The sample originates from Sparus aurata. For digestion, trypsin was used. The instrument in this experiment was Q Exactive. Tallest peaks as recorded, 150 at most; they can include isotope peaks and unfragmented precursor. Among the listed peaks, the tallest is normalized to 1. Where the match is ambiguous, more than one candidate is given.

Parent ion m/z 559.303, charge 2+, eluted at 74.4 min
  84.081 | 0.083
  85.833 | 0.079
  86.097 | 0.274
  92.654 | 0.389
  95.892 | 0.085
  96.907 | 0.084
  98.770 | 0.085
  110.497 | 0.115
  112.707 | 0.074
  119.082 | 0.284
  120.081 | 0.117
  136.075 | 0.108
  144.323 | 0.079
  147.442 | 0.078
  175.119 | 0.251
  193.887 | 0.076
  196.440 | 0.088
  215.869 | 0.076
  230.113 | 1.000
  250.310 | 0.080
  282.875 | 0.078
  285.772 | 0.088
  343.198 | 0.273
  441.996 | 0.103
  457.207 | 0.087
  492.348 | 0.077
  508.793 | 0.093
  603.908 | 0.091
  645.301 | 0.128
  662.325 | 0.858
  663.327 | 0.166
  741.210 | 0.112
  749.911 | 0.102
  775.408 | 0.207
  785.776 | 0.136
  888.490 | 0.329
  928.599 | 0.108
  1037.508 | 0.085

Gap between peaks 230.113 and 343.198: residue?
The gap comes to 113.085. The residue that fits is leucine or isoleucine (L/I), residue mass 113.084.

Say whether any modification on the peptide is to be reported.
No reportable modification.

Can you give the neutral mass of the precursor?
1116.591 Da, which is the difference m/z − 1.00728 multiplied by 2.

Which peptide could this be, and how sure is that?
  TQLLPFQDR (0.99)

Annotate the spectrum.
86.097 [imm. L/I]; 120.081 [imm. F]; 175.119 [y1]; 230.113 [b2]; 343.198 [b3]; 645.301 [y5-NH3]; 662.325 [y5]; 663.327 [y5 isotope]; 775.408 [y6]; 888.490 [y7]